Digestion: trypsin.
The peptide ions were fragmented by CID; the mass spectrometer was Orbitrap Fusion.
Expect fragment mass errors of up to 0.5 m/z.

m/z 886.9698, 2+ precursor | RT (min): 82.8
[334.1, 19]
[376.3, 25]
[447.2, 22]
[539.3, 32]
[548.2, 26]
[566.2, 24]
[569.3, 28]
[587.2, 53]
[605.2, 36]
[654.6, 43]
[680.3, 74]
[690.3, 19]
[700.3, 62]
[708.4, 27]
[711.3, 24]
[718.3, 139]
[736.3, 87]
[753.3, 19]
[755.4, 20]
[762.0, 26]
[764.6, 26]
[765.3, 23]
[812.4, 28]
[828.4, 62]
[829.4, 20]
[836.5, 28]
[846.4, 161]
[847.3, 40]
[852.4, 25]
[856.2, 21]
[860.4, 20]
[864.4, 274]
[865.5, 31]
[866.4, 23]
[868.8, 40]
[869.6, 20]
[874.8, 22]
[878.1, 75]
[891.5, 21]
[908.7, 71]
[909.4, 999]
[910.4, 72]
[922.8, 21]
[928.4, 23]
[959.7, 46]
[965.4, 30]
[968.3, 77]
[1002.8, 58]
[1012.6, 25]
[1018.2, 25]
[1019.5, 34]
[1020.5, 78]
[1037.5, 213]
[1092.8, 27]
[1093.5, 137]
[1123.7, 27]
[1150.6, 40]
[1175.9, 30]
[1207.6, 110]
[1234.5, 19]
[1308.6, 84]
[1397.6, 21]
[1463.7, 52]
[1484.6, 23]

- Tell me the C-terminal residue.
  Residue: lysine (K).

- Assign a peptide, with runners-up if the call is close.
  SYTITGLQPGTDYK(+229.16) - confident, 99%

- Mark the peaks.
  376.3 -> y1+, 539.3 -> y2+, 755.4 -> y4+, 812.4 -> y5+, 909.4 -> y6+, 1037.5 -> y7+, 1150.6 -> y8+, 1207.6 -> y9+, 1308.6 -> y10+, 711.3 -> y11++, 762.0 -> y12++, 566.2 -> b5+, 736.3 -> b7+, 864.4 -> b8+, 1234.5 -> b12+, 1397.6 -> b13+, 891.5 -> y6-H2O+, 1019.5 -> y7-H2O+, 1020.5 -> y7-NH3+, 334.1 -> b3-H2O+, 447.2 -> b4-H2O+, 548.2 -> b5-H2O+, 605.2 -> b6-H2O+, 718.3 -> b7-H2O+, 846.4 -> b8-H2O+, 878.1 -> p-H2O++, 865.5 -> b8+ isotope, 910.4 -> y6+ isotope